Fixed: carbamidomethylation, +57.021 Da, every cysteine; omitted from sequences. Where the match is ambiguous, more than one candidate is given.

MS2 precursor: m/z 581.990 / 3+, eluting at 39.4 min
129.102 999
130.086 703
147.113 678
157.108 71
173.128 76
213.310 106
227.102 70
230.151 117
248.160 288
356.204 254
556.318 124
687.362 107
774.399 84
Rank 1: RQAISMSINRPEITK, high
Modified residues: none
Chemical formula: C73H130N24O23S
Monoisotopic mass: 1742.9461 Da
Explained intensity: 93%
Bonds covered: 6 of 14
Order taken from the database: R1-A3, I4-S5, I8-I13
Peak identities:
y(1): 147.113
y(2): 248.160
b(3): 356.204
b(5): 556.318
b(6): 687.362
b(7): 774.399
y(1)-H2O: 129.102
y(1)-NH3: 130.086
y(2)-H2O: 230.151
internal-PE: 227.102

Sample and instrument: The sample was sourced from Microbacterium sp. LEw-1055. Conditions of this sample: strain: Viu22. The proteins had been digested by trypsin. Instrument for these spectra: Q Exactive HF.